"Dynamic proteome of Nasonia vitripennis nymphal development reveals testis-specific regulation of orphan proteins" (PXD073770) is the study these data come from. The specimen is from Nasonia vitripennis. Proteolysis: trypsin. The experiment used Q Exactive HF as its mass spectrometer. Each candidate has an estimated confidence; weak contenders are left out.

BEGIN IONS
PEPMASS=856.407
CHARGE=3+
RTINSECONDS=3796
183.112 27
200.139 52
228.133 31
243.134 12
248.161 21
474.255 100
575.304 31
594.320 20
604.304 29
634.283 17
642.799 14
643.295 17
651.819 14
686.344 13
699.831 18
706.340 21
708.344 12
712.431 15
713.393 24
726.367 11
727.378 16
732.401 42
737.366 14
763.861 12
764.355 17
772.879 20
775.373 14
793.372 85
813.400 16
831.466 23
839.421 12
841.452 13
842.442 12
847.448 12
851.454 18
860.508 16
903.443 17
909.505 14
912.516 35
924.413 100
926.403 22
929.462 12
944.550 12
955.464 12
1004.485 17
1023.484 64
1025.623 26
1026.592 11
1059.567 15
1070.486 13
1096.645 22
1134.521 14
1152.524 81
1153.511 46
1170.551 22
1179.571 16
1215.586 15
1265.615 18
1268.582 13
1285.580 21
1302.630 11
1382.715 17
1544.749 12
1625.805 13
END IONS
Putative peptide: QVMEEKLNDTNIEVMSMTPETK
Est. probability: 0.90
Close rivals: nothing close
Elemental formula: C106H179N27O40S3
Backbone bonds with an ion: 10 of 21
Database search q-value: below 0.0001
Organism: Nasonia vitripennis
Order not shown by the fragments: Q1-V2, M3-N11, P19-E20, T21-K22
Annotation: 200.139 is a2 | 228.133 is b2 | 243.134 is internal-IE | 248.161 is y2 | 474.255 is y4 | 575.304 is y5 | 642.799 is b11-H2O 2+ | 643.295 is b11-NH3 2+ | 699.831 is b12-NH3 2+ | 706.340 is y6 | 708.344 is b12 2+ | 763.861 is b13-H2O 2+ | 764.355 is b13-NH3 2+ | 772.879 is b13 2+ | 775.373 is y7-H2O | 793.372 is y7 | 813.400 is b14-H2O 2+ | 924.413 is y8 | 955.464 is b8-NH3 | 1023.484 is y9 | 1070.486 is b9-NH3 | 1134.521 is y10-H2O | 1152.524 is y10 | 1170.551 is y20 2+ | 1265.615 is y11 | 1285.580 is b11-NH3 | 1544.749 is b13 | 1625.805 is b14-H2O